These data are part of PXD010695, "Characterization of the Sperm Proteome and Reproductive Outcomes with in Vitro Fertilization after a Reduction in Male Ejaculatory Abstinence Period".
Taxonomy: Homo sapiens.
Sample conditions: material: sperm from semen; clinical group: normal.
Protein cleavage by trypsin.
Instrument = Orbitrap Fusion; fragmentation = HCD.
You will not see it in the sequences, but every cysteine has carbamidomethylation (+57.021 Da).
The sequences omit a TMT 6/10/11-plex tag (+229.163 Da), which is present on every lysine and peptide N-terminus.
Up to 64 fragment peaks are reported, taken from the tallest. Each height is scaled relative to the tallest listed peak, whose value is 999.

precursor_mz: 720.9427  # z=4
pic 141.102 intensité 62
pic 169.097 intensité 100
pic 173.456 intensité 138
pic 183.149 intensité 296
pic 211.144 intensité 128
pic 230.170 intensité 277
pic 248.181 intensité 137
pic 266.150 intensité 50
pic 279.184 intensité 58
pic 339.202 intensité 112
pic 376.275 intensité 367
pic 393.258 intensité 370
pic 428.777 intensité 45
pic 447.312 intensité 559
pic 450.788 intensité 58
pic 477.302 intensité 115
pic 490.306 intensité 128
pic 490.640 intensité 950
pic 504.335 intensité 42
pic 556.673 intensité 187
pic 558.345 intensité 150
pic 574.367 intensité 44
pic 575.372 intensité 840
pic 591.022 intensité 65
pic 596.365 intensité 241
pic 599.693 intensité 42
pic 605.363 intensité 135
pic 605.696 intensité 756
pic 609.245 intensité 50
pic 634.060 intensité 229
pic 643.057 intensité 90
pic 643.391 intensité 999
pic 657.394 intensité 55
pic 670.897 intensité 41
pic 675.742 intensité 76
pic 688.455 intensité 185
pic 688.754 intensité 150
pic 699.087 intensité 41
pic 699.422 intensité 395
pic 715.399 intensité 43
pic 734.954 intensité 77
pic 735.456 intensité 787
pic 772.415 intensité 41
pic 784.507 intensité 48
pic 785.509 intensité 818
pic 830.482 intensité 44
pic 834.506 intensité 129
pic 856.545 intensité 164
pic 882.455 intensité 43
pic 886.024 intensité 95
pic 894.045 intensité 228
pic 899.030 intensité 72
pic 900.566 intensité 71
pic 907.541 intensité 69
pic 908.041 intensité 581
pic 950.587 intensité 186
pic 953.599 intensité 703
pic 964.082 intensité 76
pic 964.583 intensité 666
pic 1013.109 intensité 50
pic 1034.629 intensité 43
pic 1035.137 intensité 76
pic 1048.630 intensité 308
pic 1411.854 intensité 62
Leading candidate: ANAGKPKDPTFIPAPIQAK, 99%
PTMs: only the fixed ones; Molecular formula: C122[13C]16H226N28[15N]4O33; Precursor error: +0.3 ppm; Backbone bonds with an ion: 11 of 18; Protein match: Angiotensinogen (AGT, P01019); Precursor neutral mass: 2879.742 Da; Order not fixed by the main ion series: A1-K5, P6-D8, P9-T10
Annotation:
pic 141.102 intensité 62 <internal PA-CO>
pic 169.097 intensité 100 <internal PA>
pic 173.456 intensité 138 <?>
pic 183.149 intensité 296 <internal IP-CO>
pic 211.144 intensité 128 <internal IP>
pic 230.170 intensité 277 <intact tag>
pic 248.181 intensité 137 <?>
pic 266.150 intensité 50 <internal PAP>
pic 279.184 intensité 58 <?>
pic 339.202 intensité 112 <internal PIQ>
pic 376.275 intensité 367 <y_1>
pic 393.258 intensité 370 <y_5^2+>
pic 428.777 intensité 45 <y_6^2+>
pic 447.312 intensité 559 <y_2>
pic 450.788 intensité 58 <b_5^2+>
pic 477.302 intensité 115 <y_7^2+>
pic 490.306 intensité 128 <b_6-H2O^2+>
pic 490.640 intensité 950 <b_8^3+>
pic 504.335 intensité 42 <?>
pic 556.673 intensité 187 <b_10^3+>
pic 558.345 intensité 150 <y_3-NH3>
pic 574.367 intensité 44 <?>
pic 575.372 intensité 840 <y_3>
pic 591.022 intensité 65 <?>
pic 596.365 intensité 241 <?>
pic 599.693 intensité 42 <?>
pic 605.363 intensité 135 <?>
pic 605.696 intensité 756 <b_11^3+>
pic 609.245 intensité 50 <?>
pic 634.060 intensité 229 <?>
pic 643.057 intensité 90 <?>
pic 643.391 intensité 999 <b_12^3+>
pic 657.394 intensité 55 <?>
pic 670.897 intensité 41 <?>
pic 675.742 intensité 76 <b_13^3+>
pic 688.455 intensité 185 <y_4>
pic 688.754 intensité 150 <?>
pic 699.087 intensité 41 <?>
pic 699.422 intensité 395 <b_14^3+>
pic 715.399 intensité 43 <?>
pic 734.954 intensité 77 <?>
pic 735.456 intensité 787 <b_8^2+>
pic 772.415 intensité 41 <?>
pic 784.507 intensité 48 <?>
pic 785.509 intensité 818 <y_5>
pic 830.482 intensité 44 <?>
pic 834.506 intensité 129 <b_10^2+>
pic 856.545 intensité 164 <y_6>
pic 882.455 intensité 43 <?>
pic 886.024 intensité 95 <?>
pic 894.045 intensité 228 <?>
pic 899.030 intensité 72 <b_11-H2O^2+>
pic 900.566 intensité 71 <b_5>
pic 907.541 intensité 69 <?>
pic 908.041 intensité 581 <b_11^2+>
pic 950.587 intensité 186 <?>
pic 953.599 intensité 703 <y_7>
pic 964.082 intensité 76 <?>
pic 964.583 intensité 666 <b_12^2+>
pic 1013.109 intensité 50 <b_13^2+>
pic 1034.629 intensité 43 <?>
pic 1035.137 intensité 76 <?>
pic 1048.630 intensité 308 <b_14^2+>
pic 1411.854 intensité 62 <y_11>